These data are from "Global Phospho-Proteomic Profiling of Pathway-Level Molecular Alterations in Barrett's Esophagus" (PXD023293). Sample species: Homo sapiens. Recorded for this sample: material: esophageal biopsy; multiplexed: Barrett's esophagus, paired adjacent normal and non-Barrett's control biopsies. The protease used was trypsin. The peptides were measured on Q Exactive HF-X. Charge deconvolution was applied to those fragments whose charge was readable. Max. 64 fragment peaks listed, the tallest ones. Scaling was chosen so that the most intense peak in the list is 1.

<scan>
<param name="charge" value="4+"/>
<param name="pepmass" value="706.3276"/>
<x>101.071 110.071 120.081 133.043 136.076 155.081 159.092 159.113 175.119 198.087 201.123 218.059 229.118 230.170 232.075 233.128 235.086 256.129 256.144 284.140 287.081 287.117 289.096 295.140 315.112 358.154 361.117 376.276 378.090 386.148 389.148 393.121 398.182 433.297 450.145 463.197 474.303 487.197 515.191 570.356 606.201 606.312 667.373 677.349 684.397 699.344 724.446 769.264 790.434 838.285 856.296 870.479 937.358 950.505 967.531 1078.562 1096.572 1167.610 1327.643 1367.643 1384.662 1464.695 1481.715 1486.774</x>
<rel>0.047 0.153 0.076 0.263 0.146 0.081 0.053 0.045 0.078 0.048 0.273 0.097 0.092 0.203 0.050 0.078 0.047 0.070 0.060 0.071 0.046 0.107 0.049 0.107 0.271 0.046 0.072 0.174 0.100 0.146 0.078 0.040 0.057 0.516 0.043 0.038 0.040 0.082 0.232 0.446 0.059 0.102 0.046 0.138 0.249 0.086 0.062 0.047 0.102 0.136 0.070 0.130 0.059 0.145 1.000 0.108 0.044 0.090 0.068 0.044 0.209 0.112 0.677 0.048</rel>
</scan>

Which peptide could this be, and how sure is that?
- DLC[Carbamidomethyl]GC[Carbamidomethyl]YSVSSVLPGC[Carbamidomethyl]AEPWNHGK[TMT6plex] | 99%

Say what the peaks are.
ion	m/z
Imm-H	110.071
Imm-C(cam)	133.043
Imm-Y	136.076
internal PG	155.081
Imm-W	159.092
a2	201.123
internal C[Carbamidomethyl]G	218.059
b2	229.118
whole tag	230.170
internal C[Carbamidomethyl]A	232.075
internal PW-CO	256.144
internal PW	284.140
internal GC[Carbamidomethyl]A	289.096
internal PGC[Carbamidomethyl]	315.112
internal C[Carbamidomethyl]AE	361.117
y1	376.276
internal C[Carbamidomethyl]GC[Carbamidomethyl]	378.090
internal PGC[Carbamidomethyl]A	386.148
b3	389.148
internal PWN	398.182
y2	433.297
internal PGC[Carbamidomethyl]AE	515.191
y3	570.356
b5	606.201
y4-NH3	667.373
y4	684.397
b6	769.264
b7-H2O	838.285
b7	856.296
y5	870.479
b8-H2O	937.358
y6-NH3	950.505
y6	967.531
y7-H2O	1078.562
y7	1096.572
y8	1167.610
y9	1327.643
y10-NH3	1367.643
y10	1384.662
y11-NH3	1464.695
y11	1481.715

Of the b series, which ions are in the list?
b2, b3, b5, b6 and b7.